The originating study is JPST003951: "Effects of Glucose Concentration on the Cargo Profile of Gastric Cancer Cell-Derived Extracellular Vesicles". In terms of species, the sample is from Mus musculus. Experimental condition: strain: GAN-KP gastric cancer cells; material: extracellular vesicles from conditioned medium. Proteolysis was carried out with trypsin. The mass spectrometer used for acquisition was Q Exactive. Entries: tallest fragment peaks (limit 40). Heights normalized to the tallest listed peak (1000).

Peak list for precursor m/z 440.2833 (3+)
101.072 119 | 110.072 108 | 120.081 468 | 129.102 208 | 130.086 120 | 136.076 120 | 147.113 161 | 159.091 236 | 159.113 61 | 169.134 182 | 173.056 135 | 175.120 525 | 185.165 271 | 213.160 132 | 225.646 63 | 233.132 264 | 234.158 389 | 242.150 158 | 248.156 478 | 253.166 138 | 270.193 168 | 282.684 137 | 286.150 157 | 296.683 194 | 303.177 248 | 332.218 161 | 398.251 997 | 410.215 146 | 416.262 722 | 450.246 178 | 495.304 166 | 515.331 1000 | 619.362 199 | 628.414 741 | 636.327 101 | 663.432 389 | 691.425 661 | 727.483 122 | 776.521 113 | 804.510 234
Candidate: LRQPPVIVLQR
Probability: 99%
Formula: C60H107N19O14
Precursor mass error: +2.7 ppm
Cleavages seen: 9 of 10
Protein: Serine protease HTRA1 (Htra1, Q9R118)
Residues: 142-152
Neutral mass: 1317.828 Da
Order not fixed by the main ion series: L1-R2
Assigned peaks: 101.072 (immonium Q), 175.120 (y1), 185.165 (internal VI-CO), 213.160 (internal VI), 242.150 (internal LQ), 248.156 (b4^2), 253.166 (b2-NH3), 270.193 (b2), 286.150 (y2-NH3), 296.683 (b5^2), 303.177 (y2), 398.251 (b3), 416.262 (y3), 495.304 (b4), 515.331 (y4), 628.414 (y5), 663.432 (a6), 691.425 (b6), 727.483 (y6), 804.510 (b7)